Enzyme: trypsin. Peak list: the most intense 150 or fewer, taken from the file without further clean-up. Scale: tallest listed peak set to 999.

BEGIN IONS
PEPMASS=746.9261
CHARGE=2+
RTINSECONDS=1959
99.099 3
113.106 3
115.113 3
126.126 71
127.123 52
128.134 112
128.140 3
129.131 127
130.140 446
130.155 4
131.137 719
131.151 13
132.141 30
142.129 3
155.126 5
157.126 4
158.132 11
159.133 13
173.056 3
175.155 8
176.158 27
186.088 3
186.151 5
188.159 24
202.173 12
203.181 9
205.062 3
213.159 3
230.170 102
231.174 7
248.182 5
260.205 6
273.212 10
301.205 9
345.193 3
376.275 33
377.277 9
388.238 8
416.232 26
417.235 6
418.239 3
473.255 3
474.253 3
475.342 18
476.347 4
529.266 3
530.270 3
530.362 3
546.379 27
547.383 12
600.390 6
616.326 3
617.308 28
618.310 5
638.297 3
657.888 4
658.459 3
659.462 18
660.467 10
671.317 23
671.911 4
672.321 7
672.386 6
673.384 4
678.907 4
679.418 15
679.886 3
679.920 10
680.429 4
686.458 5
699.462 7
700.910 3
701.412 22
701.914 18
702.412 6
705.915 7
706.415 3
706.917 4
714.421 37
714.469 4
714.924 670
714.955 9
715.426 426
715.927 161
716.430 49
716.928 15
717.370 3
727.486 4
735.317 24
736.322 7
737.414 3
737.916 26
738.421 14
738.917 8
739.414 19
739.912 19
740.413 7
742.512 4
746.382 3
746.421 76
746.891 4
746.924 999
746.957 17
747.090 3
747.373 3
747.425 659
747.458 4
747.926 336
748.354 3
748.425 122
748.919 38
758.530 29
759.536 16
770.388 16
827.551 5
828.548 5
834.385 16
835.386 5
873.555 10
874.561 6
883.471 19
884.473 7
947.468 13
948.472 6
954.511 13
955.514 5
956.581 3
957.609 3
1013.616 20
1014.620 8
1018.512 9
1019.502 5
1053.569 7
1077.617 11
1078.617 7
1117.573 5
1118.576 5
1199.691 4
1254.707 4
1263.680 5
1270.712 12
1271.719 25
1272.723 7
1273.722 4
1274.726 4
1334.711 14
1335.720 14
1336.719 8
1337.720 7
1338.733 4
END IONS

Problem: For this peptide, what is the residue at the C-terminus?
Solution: That is lysine (K).

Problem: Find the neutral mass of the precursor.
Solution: Using (m/z − 1.00728) × 2, the mass is 1491.838 Da.

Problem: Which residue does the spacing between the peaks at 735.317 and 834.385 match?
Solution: The residue mass of valine (V) is 99.068, which matches the gap of 99.068.

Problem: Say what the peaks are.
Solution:
126.13: tag reporter
127.12: tag reporter
128.13: tag reporter
128.14: tag reporter
129.13: tag reporter
130.14: tag reporter
131.14: tag reporter
131.15: tag reporter
132.14: tag reporter+i
230.17: tag ion
231.17: tag ion+i
273.21: a1
301.21: b1
376.28: y1
377.28: y1+i
388.24: a2
416.23: b2
417.24: b2+i
418.24: b2+2i
473.26: b3
475.34: y2
476.35: y2+i
546.38: y3
547.38: y3+i
659.46: y4
660.47: y4+i
671.32: b5-CH4SO
672.32: b5-CH4SO+i
714.92: precursor-CH4SO²⁺
715.43: precursor-CH4SO²⁺+i
715.93: precursor-CH4SO²⁺+2i
716.43: precursor-CH4SO²⁺+3i
735.32: b5
736.32: b5+i
737.92: precursor-H2O²⁺
738.42: precursor-H2O²⁺+i
738.92: precursor-H2O²⁺+2i
746.92: precursor²⁺
758.53: y5
759.54: y5+i
770.39: b6-CH4SO
834.39: b6
835.39: b6+i
873.56: y6
874.56: y6+i
883.47: b7-CH4SO
884.47: b7-CH4SO+i
947.47: b7
948.47: b7+i
954.51: b8-CH4SO
955.51: b8-CH4SO+i
1013.62: y8-CH4SO
1014.62: y8-CH4SO+i
1018.51: b8
1053.57: b9-CH4SO
1077.62: y8
1078.62: y8+i
1117.57: b9
1118.58: b9+i

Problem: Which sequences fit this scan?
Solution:
#1 [TMT6plex]-ADGM[Oxidation]DVLAVK[TMT6plex]	99%

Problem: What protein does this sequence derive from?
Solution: Pyruvate dehydrogenase E1 component subunit alpha (HaLaN_23778, A0A699ZUZ4, Haematococcus lacustris), residues 253 to 262; the same sequence is also encoded elsewhere (other genes: 1).

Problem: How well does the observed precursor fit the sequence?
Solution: theoretical_mz=746.9259; error=+0.3 ppm.